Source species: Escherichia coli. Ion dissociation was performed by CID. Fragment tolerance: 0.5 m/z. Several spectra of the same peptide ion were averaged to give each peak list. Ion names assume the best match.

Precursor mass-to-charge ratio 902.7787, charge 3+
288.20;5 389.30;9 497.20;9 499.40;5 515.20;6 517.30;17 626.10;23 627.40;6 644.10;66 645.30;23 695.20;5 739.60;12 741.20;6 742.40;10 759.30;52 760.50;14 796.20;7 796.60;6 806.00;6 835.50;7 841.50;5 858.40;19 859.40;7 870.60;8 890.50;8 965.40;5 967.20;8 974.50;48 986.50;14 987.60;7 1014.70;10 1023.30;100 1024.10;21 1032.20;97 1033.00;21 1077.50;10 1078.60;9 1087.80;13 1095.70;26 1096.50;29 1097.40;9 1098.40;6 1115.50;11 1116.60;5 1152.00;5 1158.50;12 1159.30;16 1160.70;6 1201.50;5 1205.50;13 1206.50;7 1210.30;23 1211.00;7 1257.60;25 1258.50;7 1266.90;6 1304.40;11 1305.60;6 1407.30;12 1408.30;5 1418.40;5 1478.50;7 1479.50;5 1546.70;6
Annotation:
y2 288.20
y3 389.30
y4 517.30
y5 645.30
y6 759.30
y7 858.40
y8 986.50
y9 1115.50
y14++ 806.00
y15++ 870.60
y18++ 1032.20
y21++ 1160.70
b6 515.20
b7 644.10
b8 741.20
b10 967.20
b15 1478.50
b15++ 739.60
b19++ 974.50
b21++ 1095.70
b22++ 1159.30
b23++ 1210.30
y6-NH3 742.40
b6-H2O 497.20
b7-H2O 626.10
b14-H2O++ 695.20
b19-H2O++ 965.40
b24-H2O++ 1257.60
y19++ or b11 1096.50
y7 13C 859.40
y8 13C 987.60
y9 13C 1116.60
b15 13C 1479.50
Candidates, best first:
1. EGAEGAEPPEEPTIALEQVNQQTLR: 99%
Mods: none
Formula: C114H184N32O44
Monoisotopic mass: 2705.3144 Da
Share of listed intensity explained: 63%
Source protein: Mechanosensitive channel MscK (mscK, P77338)
Organism: Escherichia coli
Residues whose order the peaks leave open: E1-E4, G5-A6, P9-E10, P12-A15, L24-R25